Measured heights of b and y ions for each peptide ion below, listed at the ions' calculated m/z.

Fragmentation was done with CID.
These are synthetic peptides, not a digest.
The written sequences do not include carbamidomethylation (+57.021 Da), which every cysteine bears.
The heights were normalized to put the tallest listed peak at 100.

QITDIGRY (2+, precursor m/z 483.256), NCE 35
182.081 : 6 y(1), 242.150 : 7 b(2), 338.182 : 4 y(2), 343.198 : 1 b(3), 362.685 : 16 y(6)^2, 392.719 : 4 b(7)^2, 395.204 : 100 y(3), 458.225 : 2 b(4),
508.288 : 25 y(4), 571.309 : 3 b(5), 623.315 : 15 y(5), 724.362 : 28 y(6), 784.431 : 3 b(7)

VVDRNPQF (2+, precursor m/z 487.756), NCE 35
166.086 : 19 y(1), 199.144 : 15 b(2), 294.145 : 1 y(2), 314.171 : 2 b(3), 341.188 : 5 b(6)^2, 388.688 : 2 y(6)^2, 391.198 : 26 y(3), 405.217 : 100 b(7)^2,
438.222 : 6 y(7)^2, 470.272 : 21 b(4), 505.241 : 3 y(4), 584.315 : 20 b(5), 661.342 : 3 y(5), 681.368 : 2 b(6), 776.369 : 34 y(6), 809.426 : 36 b(7)

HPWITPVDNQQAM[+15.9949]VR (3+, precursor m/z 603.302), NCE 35
175.119 : 6 y(1), 235.119 : 13 b(2), 246.634 : 4 y(4)^2, 274.187 : 13 y(2), 310.663 : 6 y(5)^2, 318.169 : 2 b(5)^2, 366.695 : 8 b(6)^2, 374.692 : 4 y(6)^2,
416.229 : 8 b(7)^2, 421.223 : 19 y(3), 431.714 : 17 y(7)^2, 473.743 : 8 b(8)^2, 489.227 : 29 y(8)^2, 492.260 : 58 y(4), 530.764 : 12 b(9)^2, 534.282 : 13 b(4),
538.761 : 12 y(9)^2, 587.288 : 33 y(10)^2, 594.793 : 100 b(10)^2, 620.318 : 52 y(5), 635.330 : 33 b(5), 637.812 : 6 y(11)^2, 658.823 : 48 b(11)^2, 694.354 : 37 y(12)^2,
732.383 : 4 b(6), 748.377 : 13 y(6), 767.859 : 23 b(13)^2, 787.393 : 17 y(13)^2, 817.393 : 37 b(14)^2, 831.451 : 38 b(7), 862.420 : 10 y(7), 946.478 : 13 b(8),
977.447 : 13 y(8), 1060.521 : 6 b(9), 1076.515 : 4 y(9), 1188.580 : 4 b(10)

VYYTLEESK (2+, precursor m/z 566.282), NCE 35
234.145 : 2 y(2), 263.139 : 26 b(2), 363.187 : 3 y(3), 426.202 : 8 b(3), 435.216 : 3 y(7)^2, 492.230 : 10 y(4), 516.748 : 2 y(8)^2, 527.250 : 4 b(4),
605.314 : 8 y(5), 640.334 : 4 b(5), 706.362 : 20 y(6), 769.377 : 2 b(6), 869.425 : 100 y(7), 898.419 : 2 b(7), 1032.488 : 5 y(8)

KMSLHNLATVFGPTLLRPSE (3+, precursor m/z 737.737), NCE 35
235.092 : 2 y(2), 332.145 : 17 y(3), 356.184 : 2 b(6)^2, 412.726 : 2 b(7)^2, 448.245 : 6 b(8)^2, 456.761 : 29 y(8)^2, 460.259 : 1 b(4), 485.272 : 7 y(9)^2,
488.246 : 18 y(4), 498.768 : 7 b(9)^2, 548.303 : 38 b(10)^2, 558.806 : 9 y(10)^2, 597.318 : 4 b(5), 601.330 : 26 y(5), 608.340 : 5 y(11)^2, 621.837 : 41 b(11)^2,
650.348 : 74 b(12)^2, 694.383 : 4 y(13)^2, 698.874 : 2 b(13)^2, 711.361 : 1 b(6), 714.414 : 12 y(6), 749.398 : 3 b(14)^2, 805.940 : 16 b(15)^2, 807.946 : 3 y(15)^2,
815.462 : 3 y(7), 824.445 : 2 b(7), 862.482 : 29 b(16)^2, 876.476 : 2 y(16)^2, 895.482 : 5 b(8), 912.515 : 41 y(8), 933.018 : 3 y(17)^2, 940.532 : 100 b(17)^2,
969.536 : 46 y(9), 976.534 : 2 y(18)^2, 996.530 : 3 b(9), 1032.575 : 14 b(19)^2, 1042.054 : 3 y(19)^2, 1095.598 : 9 b(10), 1116.605 : 23 y(10), 1215.673 : 1 y(11),
1242.666 : 7 b(11), 1299.688 : 11 b(12), 1316.721 : 2 y(12)

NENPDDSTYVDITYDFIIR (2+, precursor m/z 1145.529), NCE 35
358.136 : 3 b(3), 401.287 : 4 y(3), 548.355 : 14 y(4), 627.840 : 31 y(10)^2, 663.382 : 16 y(5), 685.242 : 10 b(6), 709.372 : 3 y(11)^2, 759.896 : 1 y(12)^2,
772.274 : 4 b(7), 803.412 : 5 y(13)^2, 826.446 : 33 y(6), 860.925 : 5 y(14)^2, 873.322 : 15 b(8), 918.439 : 5 y(15)^2, 927.493 : 84 y(7), 966.965 : 45 y(16)^2,
1023.986 : 21 y(17)^2, 1036.385 : 13 b(9), 1040.578 : 29 y(8), 1088.508 : 12 y(18)^2, 1155.604 : 100 y(9), 1250.481 : 12 b(11), 1254.673 : 51 y(10), 1363.565 : 19 b(12),
1417.736 : 45 y(11), 1464.613 : 7 b(13), 1518.784 : 25 y(12), 1605.816 : 26 y(13), 1627.676 : 2 b(14), 1720.843 : 8 y(14), 1742.703 : 7 b(15), 1835.870 : 3 y(15),
1889.771 : 9 b(16), 1932.923 : 40 y(16)

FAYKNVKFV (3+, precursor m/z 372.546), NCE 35
118.086 : 2 y(1), 219.113 : 14 b(2), 255.639 : 1 b(4)^2, 265.155 : 3 y(2), 303.684 : 4 y(5)^2, 382.176 : 1 b(3), 393.250 : 5 y(3), 426.242 : 8 b(7)^2,
449.263 : 100 y(7)^2, 484.782 : 41 y(8)^2, 492.318 : 3 y(4), 499.777 : 8 b(8)^2, 510.271 : 2 b(4), 606.361 : 3 y(5)

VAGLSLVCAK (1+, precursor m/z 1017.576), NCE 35
341.218 : 2 b(4), 378.181 : 80 y(3), 428.250 : 6 b(5), 477.249 : 64 y(4), 541.334 : 35 b(6), 590.333 : 35 y(5), 640.403 : 29 b(7), 677.365 : 61 y(6),
790.449 : 16 y(7), 800.433 : 12 b(8), 847.471 : 100 y(8), 871.471 : 29 b(9), 918.508 : 13 y(9)

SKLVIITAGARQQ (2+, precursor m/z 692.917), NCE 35
216.134 : 8 b(2), 275.135 : 4 y(2), 327.731 : 1 b(6)^2, 329.218 : 11 b(3), 366.193 : 1 y(7)^2, 413.773 : 5 b(8)^2, 422.735 : 1 y(8)^2, 428.287 : 29 b(4),
431.236 : 23 y(3), 442.284 : 4 b(9)^2, 479.277 : 2 y(9)^2, 502.273 : 25 y(4), 528.812 : 7 y(10)^2, 541.371 : 50 b(5), 555.853 : 10 b(11)^2, 559.295 : 100 y(5),
585.354 : 7 y(11)^2, 619.883 : 54 b(12)^2, 630.332 : 54 y(6), 649.401 : 8 y(12)^2, 654.455 : 65 b(6), 731.379 : 94 y(7), 755.503 : 30 b(7), 826.540 : 64 b(8),
844.464 : 95 y(8), 883.561 : 17 b(9), 954.598 : 24 b(10), 957.548 : 86 y(9), 1056.616 : 32 y(10), 1110.699 : 35 b(11), 1169.700 : 26 y(11), 1238.758 : 21 b(12)

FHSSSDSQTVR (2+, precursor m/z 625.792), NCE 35
285.135 : 51 b(2), 372.167 : 9 b(3), 503.294 : 4 y(4), 546.231 : 4 b(5), 552.257 : 25 y(10)^2, 590.326 : 15 y(5), 661.258 : 7 b(6), 705.353 : 5 y(6),
792.385 : 5 y(7), 879.417 : 35 y(8), 966.449 : 100 y(9), 1076.464 : 4 b(10)